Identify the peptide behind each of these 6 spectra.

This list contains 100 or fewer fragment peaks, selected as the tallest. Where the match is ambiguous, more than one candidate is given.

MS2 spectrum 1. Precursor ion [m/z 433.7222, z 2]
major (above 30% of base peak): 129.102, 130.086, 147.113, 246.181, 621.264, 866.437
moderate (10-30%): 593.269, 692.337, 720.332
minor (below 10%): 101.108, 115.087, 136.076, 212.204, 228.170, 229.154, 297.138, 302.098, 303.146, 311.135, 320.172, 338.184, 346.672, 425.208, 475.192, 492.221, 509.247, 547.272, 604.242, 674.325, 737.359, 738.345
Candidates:
- YRDGEVK, probability 98%
PTMs: none
Calculated mass: 865.4294 Da
Precursor mass error: +0.5 ppm
Bond coverage: 4 of 6
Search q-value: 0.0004
Labelled peaks: immonium K at 101.11; y1-H2O at 129.10; y1-NH3 at 130.09; immonium Y at 136.08; y1 at 147.11; y2-H2O at 228.17; y2-NH3 at 229.15; y2 at 246.18; internal DGE at 302.10; b2-NH3 at 303.15; b5++ at 311.14; b2 at 320.17; p-NH3++ at 425.21; b4-NH3 at 475.19; b4 at 492.22; y5 at 547.27; a5 at 593.27; b5-NH3 at 604.24; b5 at 621.26; a6 at 692.34; b6 at 720.33; p at 866.44

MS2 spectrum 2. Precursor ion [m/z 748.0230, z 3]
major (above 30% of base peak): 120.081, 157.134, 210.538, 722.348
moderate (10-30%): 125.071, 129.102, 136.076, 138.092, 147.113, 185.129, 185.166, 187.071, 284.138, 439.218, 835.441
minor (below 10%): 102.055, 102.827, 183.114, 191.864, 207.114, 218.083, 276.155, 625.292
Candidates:
- LAESLSASGEFEDAIPWYEK, probability 90%
PTMs: none
Calculated mass: 2241.0477 Da
Precursor mass error: -0.3 ppm
Bond coverage: 7 of 19
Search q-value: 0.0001
Labelled peaks: immonium E at 102.06; immonium F at 120.08; y1-H2O at 129.10; immonium Y at 136.08; y1 at 147.11; a2 at 157.13; b2 at 185.13; internal GE at 187.07; y2 at 276.16; internal PW at 284.14; y3 at 439.22; y4 at 625.29; y5 at 722.35; y6 at 835.44

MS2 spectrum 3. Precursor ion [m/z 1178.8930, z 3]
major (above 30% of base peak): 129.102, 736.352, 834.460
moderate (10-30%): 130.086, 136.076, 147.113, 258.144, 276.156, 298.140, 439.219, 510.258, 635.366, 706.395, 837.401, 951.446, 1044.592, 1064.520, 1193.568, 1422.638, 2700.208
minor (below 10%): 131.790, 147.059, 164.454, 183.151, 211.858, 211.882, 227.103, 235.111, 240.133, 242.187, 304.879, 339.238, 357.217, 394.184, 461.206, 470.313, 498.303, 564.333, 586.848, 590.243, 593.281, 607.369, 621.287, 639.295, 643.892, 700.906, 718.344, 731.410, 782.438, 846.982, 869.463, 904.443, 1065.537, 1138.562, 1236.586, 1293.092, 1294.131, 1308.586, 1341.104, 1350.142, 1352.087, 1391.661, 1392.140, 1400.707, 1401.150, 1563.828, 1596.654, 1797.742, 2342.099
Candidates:
- KLGGAAHAQPIKLDYC[+71.0371]SNC[+71.0371]NDELNTPEAYEK, probability 90%
Labelled peaks: y1-H2O at 129.10; y1-NH3 at 130.09; immonium Y at 136.08; y1 at 147.11; internal PE at 227.10; b2 at 242.19; y2-H2O at 258.14; y2 at 276.16; internal PEA at 298.14; internal PIK at 339.24; y3 at 439.22; internal PEAY at 461.21; b6 at 498.30; y4 at 510.26; b12++ at 586.85; internal PEAYE at 590.24; a7 at 607.37; y5-H2O at 621.29; b7 at 635.37; y5 at 639.30; b14++ at 700.91; b8 at 706.40; y6-H2O at 718.34; y6 at 736.35; b15++ at 782.44; b9 at 834.46; y7 at 837.40; b16++ at 869.46; y8 at 951.45; b11 at 1044.59; y9 at 1064.52; y10 at 1193.57; y11 at 1308.59; b24-NH3++ at 1341.10; b25-NH3++ at 1391.66; y12 at 1422.64; y15 at 1797.74; b21 at 2342.10

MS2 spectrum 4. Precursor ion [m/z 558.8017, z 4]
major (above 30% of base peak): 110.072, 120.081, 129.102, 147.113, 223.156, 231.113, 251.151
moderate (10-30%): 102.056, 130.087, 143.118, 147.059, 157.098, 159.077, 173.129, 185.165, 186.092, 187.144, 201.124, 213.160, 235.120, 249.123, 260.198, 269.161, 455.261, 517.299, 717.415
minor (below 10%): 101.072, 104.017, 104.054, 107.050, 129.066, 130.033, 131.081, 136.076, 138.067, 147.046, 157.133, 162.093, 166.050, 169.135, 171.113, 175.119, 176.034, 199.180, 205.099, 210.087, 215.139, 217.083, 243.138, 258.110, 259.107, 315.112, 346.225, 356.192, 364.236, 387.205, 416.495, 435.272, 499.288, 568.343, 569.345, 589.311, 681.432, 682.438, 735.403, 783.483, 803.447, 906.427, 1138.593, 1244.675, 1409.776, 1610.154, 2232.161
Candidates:
- HIIATSIEHPSVTESLEQLK, probability 90%
PTMs: none
Calculated mass: 2231.1798 Da
Precursor mass error: -0.9 ppm
Bond coverage: 7 of 19
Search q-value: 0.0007
Labelled peaks: immonium Q at 101.07; immonium E at 102.06; immonium H at 110.07; y1-H2O at 129.10; y1-NH3 at 130.09; y1 at 147.11; a2 at 223.16; b2 at 251.15; y2 at 260.20; b3-H2O at 346.23; b3 at 364.24; b4 at 435.27; y4-H2O at 499.29; y4 at 517.30; y6 at 717.42

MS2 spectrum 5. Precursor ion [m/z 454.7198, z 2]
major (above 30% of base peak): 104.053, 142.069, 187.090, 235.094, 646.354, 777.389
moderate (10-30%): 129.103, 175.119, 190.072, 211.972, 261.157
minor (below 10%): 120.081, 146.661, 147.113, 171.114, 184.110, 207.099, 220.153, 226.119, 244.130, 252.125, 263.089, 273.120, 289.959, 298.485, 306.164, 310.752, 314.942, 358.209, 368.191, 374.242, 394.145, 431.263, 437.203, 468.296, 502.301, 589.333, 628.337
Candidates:
- MMGSAGLNK, probability 99%
PTMs: none
Calculated mass: 907.4256 Da
Precursor mass error: -0.6 ppm
Bond coverage: 8 of 8
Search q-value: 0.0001
Labelled peaks: immonium M at 104.05; y1-H2O at 129.10; y1 at 147.11; internal GL at 171.11; a2 at 235.09; y2-NH3 at 244.13; y2 at 261.16; b2 at 263.09; internal GSAG at 273.12; y3 at 374.24; y4 at 431.26; y5 at 502.30; y6 at 589.33; y7-H2O at 628.34; y7 at 646.35; y8 at 777.39

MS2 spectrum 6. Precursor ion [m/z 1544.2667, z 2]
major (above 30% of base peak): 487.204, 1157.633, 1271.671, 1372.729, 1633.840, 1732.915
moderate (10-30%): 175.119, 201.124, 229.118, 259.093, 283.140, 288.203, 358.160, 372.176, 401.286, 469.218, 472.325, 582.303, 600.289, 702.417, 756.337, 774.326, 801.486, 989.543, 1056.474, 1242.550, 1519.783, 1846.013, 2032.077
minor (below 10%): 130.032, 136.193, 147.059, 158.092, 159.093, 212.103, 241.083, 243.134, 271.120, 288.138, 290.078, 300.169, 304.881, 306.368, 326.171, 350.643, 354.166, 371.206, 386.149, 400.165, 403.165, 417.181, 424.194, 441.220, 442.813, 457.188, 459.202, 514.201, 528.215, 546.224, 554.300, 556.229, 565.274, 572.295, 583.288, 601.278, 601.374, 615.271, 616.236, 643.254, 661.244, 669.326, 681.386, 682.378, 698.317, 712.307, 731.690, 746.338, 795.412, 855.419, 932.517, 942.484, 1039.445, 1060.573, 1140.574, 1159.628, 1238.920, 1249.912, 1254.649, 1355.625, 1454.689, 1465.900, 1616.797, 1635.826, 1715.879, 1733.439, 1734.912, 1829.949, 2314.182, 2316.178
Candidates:
- DIEELC[+71.0371]PNAWLVNFTNPAGMVTEALLR, probability 90%
Labelled peaks: y1-NH3 at 158.09; immonium W at 159.09; y1 at 175.12; a2 at 201.12; internal PN at 212.10; b2 at 229.12; internal EE-H2O at 241.08; internal IE at 243.13; internal EE at 259.09; internal PNA at 283.14; internal LC[+71.0371] at 288.14; y2 at 288.20; internal WL at 300.17; internal IEE-H2O at 354.17; b3 at 358.16; internal AWL at 371.21; internal IEE at 372.18; internal C[+71.0371]PN at 386.15; y3 at 401.29; internal ELC[+71.0371] at 417.18; internal C[+71.0371]PNA at 457.19; internal PNAW at 469.22; y4 at 472.33; b4 at 487.20; internal EELC[+71.0371] at 546.22; a5 at 572.30; internal PNAWL at 582.30; b5 at 600.29; y5 at 601.37; y6 at 702.42; a6 at 746.34; b6-H2O at 756.34; b6 at 774.33; y7 at 801.49; y8 at 932.52; y9 at 989.54; b9-NH3 at 1039.45; b9 at 1056.47; y10 at 1060.57; y11 at 1157.63; b10 at 1242.55; y12-NH3 at 1254.65; y12 at 1271.67; b11 at 1355.63; y13 at 1372.73; b12 at 1454.69; y14 at 1519.78; y15-NH3 at 1616.80; y15 at 1633.84; y16-NH3 at 1715.88; y16 at 1732.92; y17 at 1846.01; y18 at 2032.08; y21 at 2314.18

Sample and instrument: The specimen is from Bacillus subtilis subsp. subtilis str. 168. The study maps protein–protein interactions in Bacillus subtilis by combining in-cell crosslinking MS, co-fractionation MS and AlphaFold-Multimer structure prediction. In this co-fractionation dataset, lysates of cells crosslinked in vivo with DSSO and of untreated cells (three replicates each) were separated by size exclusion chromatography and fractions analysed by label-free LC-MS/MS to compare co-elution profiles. enzyme=trypsin. Tandem mass spectra were obtained on Q Exactive.